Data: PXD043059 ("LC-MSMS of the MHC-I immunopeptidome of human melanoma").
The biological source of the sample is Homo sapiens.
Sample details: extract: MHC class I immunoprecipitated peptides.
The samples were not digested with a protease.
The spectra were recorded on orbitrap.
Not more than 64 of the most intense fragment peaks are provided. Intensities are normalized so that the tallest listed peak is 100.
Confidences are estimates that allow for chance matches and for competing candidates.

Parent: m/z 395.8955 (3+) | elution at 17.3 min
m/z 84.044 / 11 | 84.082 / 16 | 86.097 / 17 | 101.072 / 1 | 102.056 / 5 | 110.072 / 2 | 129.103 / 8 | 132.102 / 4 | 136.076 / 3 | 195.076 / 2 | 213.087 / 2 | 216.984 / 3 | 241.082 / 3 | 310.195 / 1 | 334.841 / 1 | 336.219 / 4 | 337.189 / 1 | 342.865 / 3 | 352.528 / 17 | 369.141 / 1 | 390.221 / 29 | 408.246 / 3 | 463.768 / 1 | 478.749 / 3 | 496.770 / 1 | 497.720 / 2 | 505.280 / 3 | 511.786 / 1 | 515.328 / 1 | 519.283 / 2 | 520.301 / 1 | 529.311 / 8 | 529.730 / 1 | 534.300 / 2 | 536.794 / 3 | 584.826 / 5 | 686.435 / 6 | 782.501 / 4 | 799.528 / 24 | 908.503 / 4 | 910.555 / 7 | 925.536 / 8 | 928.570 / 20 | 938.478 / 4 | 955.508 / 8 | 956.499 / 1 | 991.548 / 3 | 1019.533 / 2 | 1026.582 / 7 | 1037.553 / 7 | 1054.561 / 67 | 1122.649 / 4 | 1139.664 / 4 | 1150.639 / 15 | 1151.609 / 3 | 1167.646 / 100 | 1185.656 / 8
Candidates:
- QEEKRQRVI (0.99)
Modifications: none
Elemental formula: C49H88N18O16
Species: Homo sapiens
Order not shown by the fragments: Q6-R7
Peaks accounted for: y1 at 132.102, y4 at 515.328, y5^2 at 336.219, y6 at 799.528, y7 at 928.570, y7^3 at 310.195, y8^2 at 529.311, b7 at 955.508, y6-NH3 at 782.501, y7-H2O at 910.555, y8-H2O^2 at 520.301, b2-NH3 at 241.082, b3-H2O at 369.141, b7-NH3 at 938.478, b8-NH3 at 1037.553, b8-NH3^2 at 519.283, a1 at 101.072, parent-NH3^3 at 390.221, immonium E-H2O at 84.044, immonium K-NH3 at 84.082, immonium L/I at 86.097, immonium E at 102.056